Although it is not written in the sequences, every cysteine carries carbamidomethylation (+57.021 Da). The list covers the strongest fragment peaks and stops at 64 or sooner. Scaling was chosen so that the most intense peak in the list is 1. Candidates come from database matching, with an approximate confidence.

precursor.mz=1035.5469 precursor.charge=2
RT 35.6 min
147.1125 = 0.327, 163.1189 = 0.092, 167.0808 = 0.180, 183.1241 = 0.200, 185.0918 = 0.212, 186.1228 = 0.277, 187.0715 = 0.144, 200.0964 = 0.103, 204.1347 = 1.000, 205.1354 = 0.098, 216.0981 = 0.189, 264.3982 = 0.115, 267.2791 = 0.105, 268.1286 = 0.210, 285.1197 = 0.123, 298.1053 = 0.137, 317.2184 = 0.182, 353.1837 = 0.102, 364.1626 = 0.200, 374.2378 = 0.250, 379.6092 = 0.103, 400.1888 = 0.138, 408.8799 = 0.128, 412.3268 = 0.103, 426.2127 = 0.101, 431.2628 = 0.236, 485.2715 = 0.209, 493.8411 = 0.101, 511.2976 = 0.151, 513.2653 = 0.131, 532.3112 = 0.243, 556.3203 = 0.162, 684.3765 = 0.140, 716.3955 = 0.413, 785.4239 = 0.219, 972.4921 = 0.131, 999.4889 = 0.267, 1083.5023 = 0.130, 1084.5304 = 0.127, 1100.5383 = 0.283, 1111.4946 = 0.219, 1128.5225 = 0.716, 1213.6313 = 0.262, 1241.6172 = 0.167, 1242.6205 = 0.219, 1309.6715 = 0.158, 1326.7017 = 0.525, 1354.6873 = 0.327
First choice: RASQLQEGEEILPSTGGIGK - confident, 99%
PTMs: none | Cleavages seen: 12 of 19 | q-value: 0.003 | Precursor neutral mass: 2069.079 Da
Peak assignments:
147.1125 = 0.327 [y_1], 163.1189 = 0.092 [none], 167.0808 = 0.180 [PS-H2O internal], 183.1241 = 0.200 [none], 185.0918 = 0.212 [PS internal], 186.1228 = 0.277 [y_2-H2O], 187.0715 = 0.144 [EG internal], 200.0964 = 0.103 [none], 204.1347 = 1.000 [y_2], 205.1354 = 0.098 [none], 216.0981 = 0.189 [SQ internal], 264.3982 = 0.115 [none], 267.2791 = 0.105 [none], 268.1286 = 0.210 [none], 285.1197 = 0.123 [none], 298.1053 = 0.137 [none], 317.2184 = 0.182 [y_3], 353.1837 = 0.102 [none], 364.1626 = 0.200 [none], 374.2378 = 0.250 [y_4], 379.6092 = 0.103 [none], 400.1888 = 0.138 [none], 408.8799 = 0.128 [none], 412.3268 = 0.103 [none], 426.2127 = 0.101 [b_4-NH3], 431.2628 = 0.236 [y_5], 485.2715 = 0.209 [none], 493.8411 = 0.101 [none], 511.2976 = 0.151 [none], 513.2653 = 0.131 [PSTGGI internal], 532.3112 = 0.243 [y_6], 556.3203 = 0.162 [b_5], 684.3765 = 0.140 [b_6], 716.3955 = 0.413 [y_8], 785.4239 = 0.219 [none], 972.4921 = 0.131 [none], 999.4889 = 0.267 [b_9], 1083.5023 = 0.130 [none], 1084.5304 = 0.127 [none], 1100.5383 = 0.283 [a_10], 1111.4946 = 0.219 [b_10-NH3], 1128.5225 = 0.716 [b_10], 1213.6313 = 0.262 [none], 1241.6172 = 0.167 [b_11], 1242.6205 = 0.219 [b_11 isotope], 1309.6715 = 0.158 [none], 1326.7017 = 0.525 [a_12], 1354.6873 = 0.327 [b_12]

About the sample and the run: The proteins had been digested by trypsin. Frag. method: HCD.